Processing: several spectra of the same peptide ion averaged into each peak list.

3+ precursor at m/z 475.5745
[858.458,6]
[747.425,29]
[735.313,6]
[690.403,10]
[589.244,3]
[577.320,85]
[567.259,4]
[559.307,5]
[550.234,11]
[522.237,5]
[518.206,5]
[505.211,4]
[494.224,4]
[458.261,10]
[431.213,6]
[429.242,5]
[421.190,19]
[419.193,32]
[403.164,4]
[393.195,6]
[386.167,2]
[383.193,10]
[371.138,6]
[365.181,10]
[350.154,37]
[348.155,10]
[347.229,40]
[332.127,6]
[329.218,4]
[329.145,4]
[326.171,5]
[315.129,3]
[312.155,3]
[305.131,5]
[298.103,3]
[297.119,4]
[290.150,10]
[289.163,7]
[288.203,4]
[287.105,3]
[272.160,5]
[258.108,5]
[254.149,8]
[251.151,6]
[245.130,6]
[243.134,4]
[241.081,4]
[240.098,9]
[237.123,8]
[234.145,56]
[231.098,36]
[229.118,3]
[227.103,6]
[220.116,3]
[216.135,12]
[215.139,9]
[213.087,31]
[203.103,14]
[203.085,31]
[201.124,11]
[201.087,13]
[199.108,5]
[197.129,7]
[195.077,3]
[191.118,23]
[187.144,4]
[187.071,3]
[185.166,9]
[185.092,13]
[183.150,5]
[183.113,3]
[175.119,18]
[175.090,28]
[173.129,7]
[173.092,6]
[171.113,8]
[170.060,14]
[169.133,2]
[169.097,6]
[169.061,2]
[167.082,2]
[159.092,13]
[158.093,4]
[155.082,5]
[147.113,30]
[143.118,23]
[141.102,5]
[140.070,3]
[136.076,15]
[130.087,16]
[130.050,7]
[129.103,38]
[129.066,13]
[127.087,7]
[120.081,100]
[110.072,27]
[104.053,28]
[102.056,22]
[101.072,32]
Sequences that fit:
1. MAFAEQGITELSK 0.99
PTMs: none | Chemical formula: C62H101N15O21S | Theoretical neutral mass: 1423.7017 Da | Bond coverage: 10 of 12 | Protein: Cell division protein FtsZ (ftsZ, P0A9A6) | Protein positions: 143-155 | Order taken from the database: M1-A2, T9-E10
Peak assignments:
101.072  immonium Q
102.056  immonium E
104.053  immonium M
120.081  immonium F
129.103  y1-H2O
130.087  y1-NH3
143.118  int. GI-CO
147.113  y1
171.113  int. GI
173.092  int. AE-CO
173.129  int. LS-CO
175.090  a2
183.113  int. LS-H2O
187.144  int. IT-CO
197.129  int. IT-H2O
201.087  int. AE
201.124  int. LS
203.085  b2
203.103  int. TE-CO
213.087  int. TE-H2O
215.139  int. IT
216.135  y2-H2O
231.098  int. TE
234.145  y2
240.098  int. EQ-H2O
243.134  int. EL
254.149  int. GIT-H2O
258.108  int. EQ
272.160  int. GIT
289.163  y5²⁺
290.150  int. AFA
297.119  int. EQG-H2O
315.129  int. EQG
329.145  int. AEQ
329.218  y3-H2O
347.229  y3
348.155  int. FAE
350.154  b3
386.167  int. AEQG
393.195  a4
419.193  int. AFAE
421.190  b4
429.242  y8-H2O²⁺
431.213  int. TELS
458.261  y4-H2O
522.237  a5
550.234  b5
559.307  y5-H2O
577.320  y5
690.403  y6
735.313  b7
747.425  y7
858.458  y8-NH3

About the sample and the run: Sample source (organism): Escherichia coli. Fragmentation was done with HCD.